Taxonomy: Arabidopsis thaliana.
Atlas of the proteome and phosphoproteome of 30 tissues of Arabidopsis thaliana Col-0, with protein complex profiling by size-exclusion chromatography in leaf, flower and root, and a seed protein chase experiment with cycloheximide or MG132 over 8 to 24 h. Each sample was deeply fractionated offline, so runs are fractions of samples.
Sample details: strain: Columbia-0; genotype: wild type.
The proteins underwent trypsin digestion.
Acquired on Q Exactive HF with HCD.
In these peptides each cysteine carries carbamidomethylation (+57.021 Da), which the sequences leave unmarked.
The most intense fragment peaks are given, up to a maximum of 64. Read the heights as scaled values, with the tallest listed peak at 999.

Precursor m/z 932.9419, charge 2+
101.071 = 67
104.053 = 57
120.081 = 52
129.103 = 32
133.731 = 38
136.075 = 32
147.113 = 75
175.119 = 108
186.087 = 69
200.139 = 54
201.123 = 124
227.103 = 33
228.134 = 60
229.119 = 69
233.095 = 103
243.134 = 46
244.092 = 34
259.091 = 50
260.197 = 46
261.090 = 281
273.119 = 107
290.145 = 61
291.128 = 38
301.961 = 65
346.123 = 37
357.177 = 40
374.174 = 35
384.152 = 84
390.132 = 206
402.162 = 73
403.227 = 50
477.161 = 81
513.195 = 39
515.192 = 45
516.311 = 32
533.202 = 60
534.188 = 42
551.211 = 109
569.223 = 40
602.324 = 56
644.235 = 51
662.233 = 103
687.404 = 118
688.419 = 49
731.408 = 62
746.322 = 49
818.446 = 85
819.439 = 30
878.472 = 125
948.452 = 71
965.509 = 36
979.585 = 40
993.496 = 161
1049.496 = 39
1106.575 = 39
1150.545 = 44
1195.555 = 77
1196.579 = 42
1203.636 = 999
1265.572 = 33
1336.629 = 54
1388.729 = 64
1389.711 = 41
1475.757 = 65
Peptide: MEESGQPIDFNTLLDR
Estimated probability: 99%
Other possibilities: none in contention
Modifications: none
Backbone bonds with an ion: 13 of 15
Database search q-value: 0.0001
Precursor neutral mass: 1863.869 Da
Residues whose order the peaks leave open: M1-E2, N11-T12
Peak assignments: 1203.636 (y10); 261.090 (b2); 390.132 (b3); 993.496 (y8); 878.472 (y7); 201.123 (internal ID-CO); 175.119 (y1); 273.119 (y2-NH3); 662.233 (b6); 233.095 (a2); 477.161 (b4); 402.162 (internal ESGQ); 186.087 (internal GQ); 229.119 (internal ID); 101.071 (immonium Q); 1475.757 (y13); 1388.729 (y12); 731.408 (y6); 290.145 (y2); 104.053 (immonium M); 602.324 (y10²⁺); 120.081 (immonium F); 644.235 (b6-H2O); 259.091 (internal EE); 403.227 (y3); 534.188 (b5); 1106.575 (y9); 346.123 (internal EES); 516.311 (y4)